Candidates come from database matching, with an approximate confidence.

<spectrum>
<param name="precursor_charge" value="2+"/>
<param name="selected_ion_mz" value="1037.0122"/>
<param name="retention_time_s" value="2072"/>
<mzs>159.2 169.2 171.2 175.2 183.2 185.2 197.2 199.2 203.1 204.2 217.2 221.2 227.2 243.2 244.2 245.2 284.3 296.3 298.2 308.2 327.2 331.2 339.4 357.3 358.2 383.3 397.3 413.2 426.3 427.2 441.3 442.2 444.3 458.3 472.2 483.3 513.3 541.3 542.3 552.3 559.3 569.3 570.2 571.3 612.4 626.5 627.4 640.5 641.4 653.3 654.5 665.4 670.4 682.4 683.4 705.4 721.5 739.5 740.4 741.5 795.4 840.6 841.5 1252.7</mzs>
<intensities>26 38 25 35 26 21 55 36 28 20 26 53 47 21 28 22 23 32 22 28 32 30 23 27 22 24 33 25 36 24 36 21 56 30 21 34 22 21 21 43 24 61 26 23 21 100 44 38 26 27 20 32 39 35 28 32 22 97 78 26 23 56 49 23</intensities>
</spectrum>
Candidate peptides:
1. KDLSPVVTPNDNQLIMSSD | 0.99
Monoisotopic mass: 2072.0096 Da
Precursor mass error: +0.1 ppm
Intensity explained: 33%
Backbone bonds with an ion: 11 of 18
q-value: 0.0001
Source protein: Titin (LOC724192, A0A7M7FXL2)
Protein positions: 1971-1989
Organism: Apis mellifera
Residues the ladder does not order: K1-D2, P9-Q13, I15-M16, S18-D19
Annotated peaks: y(2) (221.2), y(3) (308.2), y(5) (552.3), y(6) (665.4), b(2) (244.2), b(3) (357.3), b(4) (444.3), b(5) (541.3), b(6) (640.5), b(7) (739.5), b(8) (840.6), y(2)-H2O (203.1), b(2)-NH3 (227.2), b(3)-H2O (339.4), b(4)-H2O (426.3), b(7)-H2O (721.5), a(5) (513.3), a(6) (612.4), a(12) (1252.7)

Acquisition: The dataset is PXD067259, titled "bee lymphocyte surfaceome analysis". The sample is from Apis mellifera. Sample details: material: hemocytes; extract: cell-surface tryptic shaving peptides. Proteins were subjected to digestion with trypsin. The spectra come from Orbitrap Exploris 240, and fragmentation was by HCD. Fragment m/z values are accurate only to about 0.5.